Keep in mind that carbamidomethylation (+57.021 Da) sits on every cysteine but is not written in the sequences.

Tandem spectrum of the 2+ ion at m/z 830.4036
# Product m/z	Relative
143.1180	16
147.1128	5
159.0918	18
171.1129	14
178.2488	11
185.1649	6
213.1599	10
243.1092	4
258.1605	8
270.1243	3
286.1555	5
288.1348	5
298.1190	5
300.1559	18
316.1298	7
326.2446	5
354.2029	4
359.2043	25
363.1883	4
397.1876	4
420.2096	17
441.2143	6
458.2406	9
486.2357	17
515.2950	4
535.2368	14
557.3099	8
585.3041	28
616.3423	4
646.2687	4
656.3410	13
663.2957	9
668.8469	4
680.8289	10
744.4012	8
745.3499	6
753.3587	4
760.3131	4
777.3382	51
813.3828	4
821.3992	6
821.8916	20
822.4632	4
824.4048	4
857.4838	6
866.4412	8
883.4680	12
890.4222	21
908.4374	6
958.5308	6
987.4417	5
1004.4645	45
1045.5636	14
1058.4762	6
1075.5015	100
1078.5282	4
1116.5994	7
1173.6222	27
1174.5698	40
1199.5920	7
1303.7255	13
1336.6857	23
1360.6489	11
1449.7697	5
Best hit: GLEWVAVISYDGSNK + a sodium ion in place of a proton (+21.982 Da) (site open)
Assignment confidence: 40%
Observed mass: 1658.793 Da
Matched peaks: a2 = 143.1180 | y1 = 147.1128 | imm(W) = 159.0918 | b2 = 171.1129 | internal-VI-CO = 185.1649 | internal-VI = 213.1599 | internal-WV-CO = 258.1605 | internal-WV = 286.1555 | internal-EW-CO = 288.1348 | internal-EW-H2O = 298.1190 | b3 = 300.1559 | internal-EW = 316.1298 | a4 = 458.2406 | b4 = 486.2357 | a5 = 557.3099 | b5 = 585.3041 | b6 = 656.3410 | y12²⁺ = 680.8289 | y13²⁺ = 745.3499 | precursor-H2O²⁺ = 821.3992 | precursor-NH3²⁺ = 821.8916 | y9-NH3 = 987.4417 | y9 = 1004.4645 | y10-NH3 = 1058.4762 | y10 = 1075.5015 | y11 = 1174.5698 | y12 = 1360.6489

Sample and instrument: Source organism: Homo sapiens. Recorded for this sample: material: blood plasma IgG; clinical group: healthy control. enzyme=trypsin. The measurements used Orbitrap Fusion Lumos as the mass spectrometer and HCD for fragmentation.